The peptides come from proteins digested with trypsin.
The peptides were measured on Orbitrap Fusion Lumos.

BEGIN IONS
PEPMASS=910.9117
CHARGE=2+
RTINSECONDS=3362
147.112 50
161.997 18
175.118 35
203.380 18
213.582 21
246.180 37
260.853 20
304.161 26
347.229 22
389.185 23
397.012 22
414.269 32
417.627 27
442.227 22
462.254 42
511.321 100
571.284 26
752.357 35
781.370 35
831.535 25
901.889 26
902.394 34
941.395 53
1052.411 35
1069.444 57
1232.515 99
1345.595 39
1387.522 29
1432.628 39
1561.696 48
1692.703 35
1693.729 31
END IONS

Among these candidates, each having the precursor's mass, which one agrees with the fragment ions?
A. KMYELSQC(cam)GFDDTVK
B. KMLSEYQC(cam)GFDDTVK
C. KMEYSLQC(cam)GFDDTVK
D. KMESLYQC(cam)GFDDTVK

The peptide is KMESLYQC(cam)GFDDTVK (D). Ion matches (b and y): 10 for A, 11 for B, 12 for C and 14 for D.

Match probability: 99%
Ions assigned:
y10	1232.515
y9	1069.444
y8	941.395
y1	147.112
y13	1561.696
y4	462.254
y11	1345.595
y12	1432.628
y2	246.180
y14	1692.703
b6	752.357
y7	781.370
y9-NH3	1052.411
p-NH3++	902.394
b5-H2O	571.284
p-H2O++	901.889
b3	389.185
y3	347.229